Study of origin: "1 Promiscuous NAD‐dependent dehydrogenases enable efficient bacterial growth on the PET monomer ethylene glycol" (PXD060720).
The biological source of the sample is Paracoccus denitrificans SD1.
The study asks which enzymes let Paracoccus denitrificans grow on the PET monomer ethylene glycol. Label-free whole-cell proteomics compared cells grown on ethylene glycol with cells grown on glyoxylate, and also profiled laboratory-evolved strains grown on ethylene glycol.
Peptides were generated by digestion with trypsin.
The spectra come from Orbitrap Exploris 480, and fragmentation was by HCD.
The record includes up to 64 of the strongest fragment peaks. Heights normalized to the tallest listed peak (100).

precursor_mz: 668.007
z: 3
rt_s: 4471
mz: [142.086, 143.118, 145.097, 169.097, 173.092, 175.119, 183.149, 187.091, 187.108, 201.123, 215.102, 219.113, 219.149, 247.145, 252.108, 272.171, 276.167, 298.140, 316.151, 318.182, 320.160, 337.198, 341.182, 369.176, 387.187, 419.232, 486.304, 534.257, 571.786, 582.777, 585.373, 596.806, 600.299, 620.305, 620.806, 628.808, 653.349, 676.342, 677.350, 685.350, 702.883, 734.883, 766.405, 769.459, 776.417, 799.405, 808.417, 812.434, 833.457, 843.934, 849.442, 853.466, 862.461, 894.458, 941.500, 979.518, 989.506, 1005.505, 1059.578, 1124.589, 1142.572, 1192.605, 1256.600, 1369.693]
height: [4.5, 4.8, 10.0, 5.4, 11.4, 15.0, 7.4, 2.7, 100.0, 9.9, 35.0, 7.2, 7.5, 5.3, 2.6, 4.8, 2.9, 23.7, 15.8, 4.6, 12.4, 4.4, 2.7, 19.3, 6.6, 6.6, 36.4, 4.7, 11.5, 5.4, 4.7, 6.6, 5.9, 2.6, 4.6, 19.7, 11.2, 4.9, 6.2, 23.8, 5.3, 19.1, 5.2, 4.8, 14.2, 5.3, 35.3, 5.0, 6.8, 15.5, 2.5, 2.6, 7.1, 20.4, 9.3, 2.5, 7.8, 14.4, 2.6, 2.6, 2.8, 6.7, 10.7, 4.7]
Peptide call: DVTAFVLGGHGDTM(+15.99)VPLTR, probability 0.99
PTMs: oxidation on M14 | Chemical formula: C87H140N24O28S | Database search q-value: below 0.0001 | Protein: Malate dehydrogenase (mdh, A1AZH9) | Organism: Paracoccus denitrificans | Neutral mass: 2000.999 Da
Interpreted peaks:
187.108 a2
486.304 y4
808.417 y15(2+)
215.102 b2
685.350 y13(2+)
298.140 b3-18
894.458 y17(2+)
628.808 y12(2+)
369.176 b4-18
734.883 y14(2+)
316.151 b3
843.934 y16(2+)
175.119 y1
1005.505 y9
776.417 y15-64(2+)
320.160 int(TAF)
571.786 y10(2+)
173.092 int(TA)
653.349 y13-64(2+)
1256.600 y12
145.097 int(TA-28)
201.123 int(VT)
219.149 int(FV-28)
219.113 int(AF)
862.461 y17-64(2+)
833.457 y7
1192.605 y12-64
387.187 b4
596.806 y12-64(2+)
419.232 int(VTAF)
600.299 y11(2+)
247.145 int(FV)
702.883 y14-64(2+)
676.342 y13-18(2+)
769.459 y7-64
534.257 b5
585.373 y5
1369.693 y13
318.182 int(AFV)
276.167 y2
1142.572 y10
252.108 int(GGH)